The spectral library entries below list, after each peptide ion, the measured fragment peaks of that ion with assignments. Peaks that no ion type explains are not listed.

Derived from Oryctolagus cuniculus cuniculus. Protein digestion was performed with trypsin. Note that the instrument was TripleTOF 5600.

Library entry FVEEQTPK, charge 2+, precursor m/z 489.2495
102.054 23 E immonium
120.081 93 F immonium
129.101 68 y(1)-H2O
219.149 63 a(2)
244.166 77 y(2)
345.212 32 y(3)
584.293 14 y(5)-H2O
585.277 14 y(5)-NH3
713.348 19 y(6)-H2O
731.355 100 y(6)
830.418 32 y(7)
Chance of being right: 0.99

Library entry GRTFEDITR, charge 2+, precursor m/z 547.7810
102.054 30 E immonium
175.119 42 y(1)
276.164 17 y(2)
389.246 55 y(3)
504.284 43 y(4)
591.290 38 b(5)
633.326 45 y(5)
706.304 100 b(6)
780.385 42 y(6)
881.450 42 y(7)
Chance of being right: 0.99

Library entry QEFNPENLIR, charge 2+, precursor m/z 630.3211
102.054 14 E immonium
120.081 45 F immonium
175.117 29 y(1)
212.101 43 int(NP)
230.113 25 a(2)
258.111 22 b(2)
341.147 14 int(NPE)
455.190 17 int(NPEN)
515.329 33 y(4)
621.312 14 precursor-H2O 2+
644.375 25 y(5)
741.437 100 y(6)
855.467 35 y(7)
1002.529 92 y(8)
Chance of being right: 0.99